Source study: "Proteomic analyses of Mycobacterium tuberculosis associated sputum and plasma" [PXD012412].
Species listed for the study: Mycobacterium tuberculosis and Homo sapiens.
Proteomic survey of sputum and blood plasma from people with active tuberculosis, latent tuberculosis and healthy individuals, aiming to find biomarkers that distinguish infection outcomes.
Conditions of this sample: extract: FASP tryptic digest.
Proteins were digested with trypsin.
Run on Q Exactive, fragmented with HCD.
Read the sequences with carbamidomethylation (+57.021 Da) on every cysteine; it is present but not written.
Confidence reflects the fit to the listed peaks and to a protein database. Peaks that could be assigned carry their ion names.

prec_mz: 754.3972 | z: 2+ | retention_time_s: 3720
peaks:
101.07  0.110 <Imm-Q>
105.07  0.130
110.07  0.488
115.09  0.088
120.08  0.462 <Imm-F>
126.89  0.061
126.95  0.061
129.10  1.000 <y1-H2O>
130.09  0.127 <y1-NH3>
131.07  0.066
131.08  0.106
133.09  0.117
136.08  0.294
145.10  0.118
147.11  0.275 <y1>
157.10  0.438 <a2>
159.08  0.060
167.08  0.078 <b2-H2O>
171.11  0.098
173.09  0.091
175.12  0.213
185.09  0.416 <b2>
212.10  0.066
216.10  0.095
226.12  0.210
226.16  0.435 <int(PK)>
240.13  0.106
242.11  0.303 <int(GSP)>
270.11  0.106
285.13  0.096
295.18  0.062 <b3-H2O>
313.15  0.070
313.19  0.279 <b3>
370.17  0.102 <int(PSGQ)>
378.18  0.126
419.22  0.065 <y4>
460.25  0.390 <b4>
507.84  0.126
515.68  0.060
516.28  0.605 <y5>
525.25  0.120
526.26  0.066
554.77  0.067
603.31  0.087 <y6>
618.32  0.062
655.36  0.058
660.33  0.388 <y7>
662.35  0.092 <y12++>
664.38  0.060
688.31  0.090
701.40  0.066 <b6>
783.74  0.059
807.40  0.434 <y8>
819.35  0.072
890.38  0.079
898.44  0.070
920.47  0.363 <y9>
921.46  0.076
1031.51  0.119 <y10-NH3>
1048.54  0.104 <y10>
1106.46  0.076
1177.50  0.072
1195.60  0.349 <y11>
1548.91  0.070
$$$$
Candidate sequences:
1) SPKFQLFGSPSGQK (99%)
Mods: none | Chemical formula: C69H106N18O20 | Precursor error: -2.1 ppm | Bond coverage: 10 of 13 | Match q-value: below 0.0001 | Source protein: Lactotransferrin (LTF, P02788) | Location: 302-315 | Residues the ladder does not order: S1-P2, S11-Q13